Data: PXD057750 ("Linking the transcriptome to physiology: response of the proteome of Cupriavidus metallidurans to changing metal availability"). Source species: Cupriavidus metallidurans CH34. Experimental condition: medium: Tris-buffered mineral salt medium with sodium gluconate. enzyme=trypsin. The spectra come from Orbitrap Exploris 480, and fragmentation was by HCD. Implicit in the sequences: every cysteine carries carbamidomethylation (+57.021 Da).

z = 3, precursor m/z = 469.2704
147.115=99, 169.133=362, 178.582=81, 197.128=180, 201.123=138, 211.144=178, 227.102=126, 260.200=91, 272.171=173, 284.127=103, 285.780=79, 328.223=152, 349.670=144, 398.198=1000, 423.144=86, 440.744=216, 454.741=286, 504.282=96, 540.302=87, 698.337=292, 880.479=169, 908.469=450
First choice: RHFAGEPLVAPVL
Reliability: fairly confident, 90%
Chemical formula: C66H104N18O16
Monoisotopic mass: 1404.7878 Da
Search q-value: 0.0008
From protein: D-isomer specific 2-hydroxyacid dehydrogenase, NAD-binding (Rmet_5796, Q1LB21)
Protein positions: 323-335
Taxon: Cupriavidus metallidurans
Measured neutral mass: 1404.789 Da
Order taken from the database: R1-E6, V9-A10, P11-L13
Peak identities: 328.223 (y3), 698.337 (b6), 349.670 (b6++), 398.198 (b7++), 908.469 (b8), 454.741 (b8++), 880.479 (a8), 169.133 (PV-CO internal), 197.128 (PV internal), 211.144 (PL internal), 227.102 (EP internal), 284.127 (GEP internal)